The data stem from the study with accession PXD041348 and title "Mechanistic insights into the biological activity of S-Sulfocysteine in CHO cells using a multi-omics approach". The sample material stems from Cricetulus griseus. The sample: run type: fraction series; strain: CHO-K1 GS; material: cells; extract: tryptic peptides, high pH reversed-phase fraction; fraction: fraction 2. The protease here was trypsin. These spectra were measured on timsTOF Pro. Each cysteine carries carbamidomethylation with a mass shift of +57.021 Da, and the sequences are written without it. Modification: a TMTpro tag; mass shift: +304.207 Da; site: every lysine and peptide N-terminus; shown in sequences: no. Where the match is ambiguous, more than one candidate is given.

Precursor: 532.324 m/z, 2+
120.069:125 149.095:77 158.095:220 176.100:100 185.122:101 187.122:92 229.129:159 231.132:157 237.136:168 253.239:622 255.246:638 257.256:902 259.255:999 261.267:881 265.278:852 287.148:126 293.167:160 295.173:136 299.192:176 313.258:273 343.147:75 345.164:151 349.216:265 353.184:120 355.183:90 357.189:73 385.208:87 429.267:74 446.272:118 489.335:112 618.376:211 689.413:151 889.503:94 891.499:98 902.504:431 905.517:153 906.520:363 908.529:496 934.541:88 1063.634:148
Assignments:
- y4, 446.272
- b2, 489.335
- b3, 618.376
- b4, 689.413
- y1-NH3, 158.095
Match: ALEAISR (confidence 0.90)
Mods: only the fixed ones
Elemental formula: C40[13C]7H83N11[15N]2O14
Calculated monoisotopic mass: 1062.6358 Da
Share of listed intensity explained: 8%
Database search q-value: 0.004
Taxon: Cricetulus griseus
Measured neutral mass: 1062.633 Da
Residues the ladder does not order: A1-L2, I5-R7